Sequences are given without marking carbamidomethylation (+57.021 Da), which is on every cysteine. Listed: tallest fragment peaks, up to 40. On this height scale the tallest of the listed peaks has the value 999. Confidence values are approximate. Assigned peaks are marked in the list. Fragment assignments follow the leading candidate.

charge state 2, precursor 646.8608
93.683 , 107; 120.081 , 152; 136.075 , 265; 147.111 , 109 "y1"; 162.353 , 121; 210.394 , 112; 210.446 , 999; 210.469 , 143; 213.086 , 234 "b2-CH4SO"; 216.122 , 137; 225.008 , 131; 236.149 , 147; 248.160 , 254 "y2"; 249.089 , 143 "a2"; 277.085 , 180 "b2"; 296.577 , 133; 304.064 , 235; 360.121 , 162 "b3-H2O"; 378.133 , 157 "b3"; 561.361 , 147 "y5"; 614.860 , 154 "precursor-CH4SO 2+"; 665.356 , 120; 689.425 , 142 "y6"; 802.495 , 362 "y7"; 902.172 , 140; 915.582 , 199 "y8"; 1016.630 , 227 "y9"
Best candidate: M[+15.9949]ETLLQSLLTK (99%)
Modified residues: oxidation on M1; Chemical formula: C56H101N13O19S; Monoisotopic mass: 1291.7057 Da; Explained intensity: 46%; Source protein: DnaK family protein (TGME49_219310, A0A125YW69)

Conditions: The sample was obtained from Toxoplasma gondii. The digestion used trypsin. Instrument: Q Exactive HF.